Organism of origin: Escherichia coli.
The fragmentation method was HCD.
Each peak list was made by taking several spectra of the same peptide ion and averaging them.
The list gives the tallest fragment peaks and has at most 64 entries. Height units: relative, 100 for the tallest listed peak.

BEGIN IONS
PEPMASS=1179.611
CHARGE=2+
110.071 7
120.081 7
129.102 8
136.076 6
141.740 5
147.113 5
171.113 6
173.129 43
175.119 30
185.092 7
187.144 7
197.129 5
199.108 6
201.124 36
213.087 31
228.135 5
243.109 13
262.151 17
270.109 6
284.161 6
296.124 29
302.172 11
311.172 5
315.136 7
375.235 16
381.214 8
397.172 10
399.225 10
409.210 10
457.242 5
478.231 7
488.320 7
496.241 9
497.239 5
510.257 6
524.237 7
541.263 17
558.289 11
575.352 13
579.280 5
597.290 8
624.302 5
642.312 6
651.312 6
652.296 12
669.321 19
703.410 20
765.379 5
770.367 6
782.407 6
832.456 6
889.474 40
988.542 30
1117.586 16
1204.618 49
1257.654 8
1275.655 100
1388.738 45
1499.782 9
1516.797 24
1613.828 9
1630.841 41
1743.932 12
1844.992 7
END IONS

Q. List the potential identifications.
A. SITPDTLNQIASEVGEQSIISR
Probability correct: 99%

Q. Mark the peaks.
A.
1275.655: y12
1204.618: y11
1388.738: y13
173.129: a2
1630.841: y15
889.474: y8
201.124: b2
213.087: int. PD
175.119: y1
988.542: y9
1516.797: y14
703.410: y6
669.321: int. PDTLNQ
541.263: int. PDTLN
262.151: y2
1117.586: y10
375.235: y3
575.352: y5
243.109: int. NQ
1743.932: y16
302.172: b3
399.225: b4
1499.782: y14-NH3
496.241: b5-H2O
1613.828: y15-NH3
381.214: b4-H2O
1257.654: y12-H2O
597.290: b6-H2O
315.136: int. GEQ
488.320: y4
185.092: int. PD-CO
171.113: int. TP-CO
284.161: b3-H2O
832.456: y7
199.108: int. TP
497.239: b5-H2O iso1
457.242: int. TLNQ
228.135: int. LN